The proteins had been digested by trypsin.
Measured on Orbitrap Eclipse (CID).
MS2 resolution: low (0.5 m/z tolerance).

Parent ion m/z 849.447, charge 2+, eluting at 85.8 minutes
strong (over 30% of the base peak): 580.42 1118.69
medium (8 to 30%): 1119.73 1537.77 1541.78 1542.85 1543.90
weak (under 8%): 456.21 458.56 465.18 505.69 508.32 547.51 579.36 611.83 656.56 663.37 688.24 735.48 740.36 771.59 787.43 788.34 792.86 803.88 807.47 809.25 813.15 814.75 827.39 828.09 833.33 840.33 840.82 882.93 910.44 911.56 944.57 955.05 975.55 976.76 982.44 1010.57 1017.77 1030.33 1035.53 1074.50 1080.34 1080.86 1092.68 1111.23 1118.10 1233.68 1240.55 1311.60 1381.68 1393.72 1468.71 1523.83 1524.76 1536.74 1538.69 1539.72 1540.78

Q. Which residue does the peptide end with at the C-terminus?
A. R, arginine.

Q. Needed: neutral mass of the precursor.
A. 1696.879 Da; that is (m/z − 1.00728) times 2.

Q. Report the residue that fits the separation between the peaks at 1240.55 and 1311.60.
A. For a gap of 71.05, the match is alanine (A), with residue mass 71.04.

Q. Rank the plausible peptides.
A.
* [+304.2071]-C[+57.0215]DPYAVTEAIVR (0.99)

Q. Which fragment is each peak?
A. y10 = 1118.69; b2 = 580.42; y10 isotope = 1119.73; y11 = 1233.68; b5 = 911.56; y4 = 458.56; b6 = 1010.57; b8 = 1240.55; b1 = 465.18; y7 = 787.43; b11 = 1523.83; b9 = 1311.60; b11 isotope = 1524.76; y7 isotope = 788.34

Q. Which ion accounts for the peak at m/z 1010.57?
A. The identity of the m/z 1010.57 peak is b6: the first 6 residues (CDPYAV), charge 1+.